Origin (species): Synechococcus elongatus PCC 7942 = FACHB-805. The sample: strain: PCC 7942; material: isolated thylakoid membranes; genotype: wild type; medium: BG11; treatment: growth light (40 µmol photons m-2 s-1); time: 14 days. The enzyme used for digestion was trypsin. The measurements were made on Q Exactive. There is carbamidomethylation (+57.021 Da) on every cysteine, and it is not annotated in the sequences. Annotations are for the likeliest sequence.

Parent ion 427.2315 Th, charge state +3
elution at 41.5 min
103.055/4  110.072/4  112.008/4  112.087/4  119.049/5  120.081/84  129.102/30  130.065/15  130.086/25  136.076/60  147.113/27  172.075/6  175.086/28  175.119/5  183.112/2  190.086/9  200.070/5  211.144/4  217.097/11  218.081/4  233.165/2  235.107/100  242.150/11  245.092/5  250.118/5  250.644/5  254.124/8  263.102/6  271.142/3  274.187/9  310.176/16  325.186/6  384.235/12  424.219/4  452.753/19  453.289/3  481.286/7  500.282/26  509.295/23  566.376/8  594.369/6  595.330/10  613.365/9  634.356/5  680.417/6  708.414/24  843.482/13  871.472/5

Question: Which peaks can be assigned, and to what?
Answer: 112.09 is immonium R-NH3; 120.08 is immonium F; 129.10 is y1-H2O; 130.09 is y1-NH3; 136.08 is immonium Y; 147.11 is y1; 211.14 is int. PI; 235.11 is a2; 245.09 is b2-H2O; 263.10 is b2; 310.18 is y2; 325.19 is int. PIN; 384.24 is int. LNR; 424.22 is y3; 452.75 is y7++; 481.29 is int. LNRP; 509.30 is y8++; 634.36 is y5

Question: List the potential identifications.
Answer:
1. DFLNRPINYK, near certain

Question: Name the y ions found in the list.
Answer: y1, y2, y3, y5, y7 and y8.

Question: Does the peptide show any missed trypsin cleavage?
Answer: There are none.